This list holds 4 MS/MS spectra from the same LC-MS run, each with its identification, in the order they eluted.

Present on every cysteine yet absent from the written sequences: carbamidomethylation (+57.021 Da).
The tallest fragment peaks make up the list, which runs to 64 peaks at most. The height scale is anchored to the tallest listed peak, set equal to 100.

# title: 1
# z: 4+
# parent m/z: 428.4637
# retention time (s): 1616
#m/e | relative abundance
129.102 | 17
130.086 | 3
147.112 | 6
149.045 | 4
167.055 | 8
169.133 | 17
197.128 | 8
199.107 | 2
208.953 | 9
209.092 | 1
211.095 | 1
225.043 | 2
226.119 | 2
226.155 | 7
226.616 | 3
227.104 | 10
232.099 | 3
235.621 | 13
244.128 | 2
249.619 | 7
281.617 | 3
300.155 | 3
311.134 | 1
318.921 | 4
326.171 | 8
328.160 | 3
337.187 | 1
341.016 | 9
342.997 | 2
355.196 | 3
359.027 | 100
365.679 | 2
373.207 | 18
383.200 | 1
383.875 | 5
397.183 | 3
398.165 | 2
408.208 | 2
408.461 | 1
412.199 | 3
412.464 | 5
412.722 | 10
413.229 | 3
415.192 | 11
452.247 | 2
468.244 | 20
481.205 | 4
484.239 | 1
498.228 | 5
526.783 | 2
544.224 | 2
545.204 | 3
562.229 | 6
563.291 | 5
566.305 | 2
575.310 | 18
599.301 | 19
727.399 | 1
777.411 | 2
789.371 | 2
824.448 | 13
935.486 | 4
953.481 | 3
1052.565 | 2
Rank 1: DKNGM[+15.9949]PVEPKPEPEK [99%]
Peak annotations: y1-H2O = 129.102; y1-NH3 = 130.086; y1 = 147.112; b2-H2O = 226.119; b2-NH3 = 227.104; b2 = 244.128; b5 2+ = 281.617; y5 2+ = 300.155; internal-PVE = 326.171; y3-H2O = 355.196; y3 = 373.207; y10 3+ = 383.875; b4-H2O = 397.183; b4-NH3 = 398.165; prec-CH4SO 4+ = 412.464; b4 = 415.192; internal-EPKP = 452.247; y8-H2O 2+ = 468.244; y4-H2O = 484.239; b5-CH4SO = 498.228; y9 2+ = 526.783; b5-NH3 = 545.204; b5 = 562.229; y10-H2O 2+ = 566.305; y10 2+ = 575.310; y5 = 599.301; y6 = 727.399; y7 = 824.448; y8-H2O = 935.486; y9 = 1052.565

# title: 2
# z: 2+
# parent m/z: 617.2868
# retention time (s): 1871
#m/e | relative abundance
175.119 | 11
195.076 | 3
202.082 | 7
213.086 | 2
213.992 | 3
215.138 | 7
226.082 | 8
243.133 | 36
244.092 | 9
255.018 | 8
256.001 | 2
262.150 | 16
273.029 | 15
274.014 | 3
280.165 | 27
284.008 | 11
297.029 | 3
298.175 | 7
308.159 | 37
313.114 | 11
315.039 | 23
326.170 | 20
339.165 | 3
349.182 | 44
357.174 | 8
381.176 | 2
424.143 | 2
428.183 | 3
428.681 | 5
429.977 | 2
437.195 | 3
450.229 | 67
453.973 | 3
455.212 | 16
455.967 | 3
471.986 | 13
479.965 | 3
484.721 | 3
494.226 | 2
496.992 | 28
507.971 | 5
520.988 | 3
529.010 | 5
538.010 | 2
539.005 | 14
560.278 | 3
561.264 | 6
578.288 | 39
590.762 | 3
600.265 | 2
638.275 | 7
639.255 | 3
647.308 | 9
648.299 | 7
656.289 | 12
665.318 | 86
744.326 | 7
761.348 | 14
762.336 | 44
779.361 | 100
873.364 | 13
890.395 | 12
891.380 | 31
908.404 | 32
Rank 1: [-17.0265]-QTLENSQTSSR [99%]
Peak annotations: y1 = 175.119; b2-H2O = 195.076; internal-NS = 202.082; b2 = 213.086; internal-TL = 215.138; internal-EN-H2O = 226.082; internal-LE = 243.133; internal-EN = 244.092; y2 = 262.150; a3 = 298.175; b3-H2O = 308.159; b3 = 326.170; internal-LEN-H2O = 339.165; y3 = 349.182; internal-LEN = 357.174; y7-H2O 2+ = 381.176; y4 = 450.229; b4 = 455.212; y5-H2O = 560.278; y5-NH3 = 561.264; y5 = 578.288; b6-H2O = 638.275; b6-NH3 = 639.255; y6-H2O = 647.308; y6-NH3 = 648.299; b6 = 656.289; y6 = 665.318; y7-H2O = 761.348; y7-NH3 = 762.336; y7 = 779.361; y8-H2O = 890.395; y8-NH3 = 891.380; y8 = 908.404

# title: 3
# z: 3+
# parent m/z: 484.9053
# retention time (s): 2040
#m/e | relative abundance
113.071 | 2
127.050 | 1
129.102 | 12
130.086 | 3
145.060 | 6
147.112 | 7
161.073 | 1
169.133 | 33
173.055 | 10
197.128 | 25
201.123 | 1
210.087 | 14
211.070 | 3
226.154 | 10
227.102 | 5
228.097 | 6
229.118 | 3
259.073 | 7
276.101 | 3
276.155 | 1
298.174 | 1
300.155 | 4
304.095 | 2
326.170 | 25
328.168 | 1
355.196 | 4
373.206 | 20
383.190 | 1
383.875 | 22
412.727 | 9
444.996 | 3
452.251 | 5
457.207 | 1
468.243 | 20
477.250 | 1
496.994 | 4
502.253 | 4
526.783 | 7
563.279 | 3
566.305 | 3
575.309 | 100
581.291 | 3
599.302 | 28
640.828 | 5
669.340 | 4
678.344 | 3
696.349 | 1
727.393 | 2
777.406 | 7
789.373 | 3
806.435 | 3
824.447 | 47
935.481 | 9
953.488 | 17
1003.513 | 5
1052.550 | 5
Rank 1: N[+0.9840]GMPVEPKPEPEK [99%]
Peak annotations: y1-H2O = 129.102; y1-NH3 = 130.086; a2 = 145.060; y1 = 147.112; internal-PV-CO = 169.133; b2 = 173.055; internal-PV = 197.128; internal-VE-CO = 201.123; internal-PK = 226.154; internal-EP = 227.102; internal-VE = 229.118; a3 = 276.101; y2 = 276.155; y5 2+ = 300.155; b3 = 304.095; internal-PVE = 326.170; internal-MPV = 328.168; y3-H2O = 355.196; y3 = 373.206; y10 3+ = 383.875; y7 2+ = 412.727; internal-EPKP = 452.251; internal-MPVE = 457.207; y8-H2O 2+ = 468.243; y8 2+ = 477.250; y4 = 502.253; y9 2+ = 526.783; y10-H2O 2+ = 566.305; y10 2+ = 575.309; y5-H2O = 581.291; y5 = 599.302; y11 2+ = 640.828; y12 2+ = 669.340; internal-PKPEPE = 678.344; y6 = 727.393; y7-H2O = 806.435; y7 = 824.447; y8-H2O = 935.481; y8 = 953.488; y9 = 1052.550

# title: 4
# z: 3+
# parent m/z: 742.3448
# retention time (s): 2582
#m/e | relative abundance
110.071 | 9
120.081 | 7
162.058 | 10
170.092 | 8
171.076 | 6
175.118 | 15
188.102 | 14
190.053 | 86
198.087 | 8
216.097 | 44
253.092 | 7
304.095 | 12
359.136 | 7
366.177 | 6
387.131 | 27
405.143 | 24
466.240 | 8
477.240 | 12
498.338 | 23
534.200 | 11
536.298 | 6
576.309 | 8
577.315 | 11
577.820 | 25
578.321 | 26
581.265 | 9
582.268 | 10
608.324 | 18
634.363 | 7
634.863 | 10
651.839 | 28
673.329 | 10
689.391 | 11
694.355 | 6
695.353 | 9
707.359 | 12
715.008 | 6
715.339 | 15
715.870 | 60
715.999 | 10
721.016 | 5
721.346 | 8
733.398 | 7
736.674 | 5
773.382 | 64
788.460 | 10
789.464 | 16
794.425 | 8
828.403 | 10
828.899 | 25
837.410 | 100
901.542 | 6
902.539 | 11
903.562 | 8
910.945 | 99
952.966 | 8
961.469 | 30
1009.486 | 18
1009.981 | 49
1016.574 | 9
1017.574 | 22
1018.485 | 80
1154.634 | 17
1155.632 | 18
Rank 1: [+42.0106]-M[+15.9949]NTFQDQSGSSSNREPLLR [99%]
Peak annotations: imm(F) = 120.081; a1 = 162.058; y1 = 175.118; internal-NT-CO = 188.102; b1 = 190.053; internal-NT-H2O = 198.087; internal-NT = 216.097; b2 = 304.095; b3-H2O = 387.131; b3 = 405.143; y4 = 498.338; b4-H2O = 534.200; y9 2+ = 536.298; y11 2+ = 608.324; y12 2+ = 651.839; y13-NH3 2+ = 707.359; y13 2+ = 715.870; prec-CH4SO 3+ = 721.016; prec-CH4SO 3+ M+1 = 721.346; prec-NH3 3+ = 736.674; y14 2+ = 773.382; y15-H2O 2+ = 828.403; y15-NH3 2+ = 828.899; y15 2+ = 837.410; y16 2+ = 910.945; y17 2+ = 961.469; y18-H2O 2+ = 1009.486; y18-NH3 2+ = 1009.981; y18 2+ = 1018.485

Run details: Sample: Homo sapiens. Proteins were proteolysed with trypsin. The experiment used HCD for fragmentation.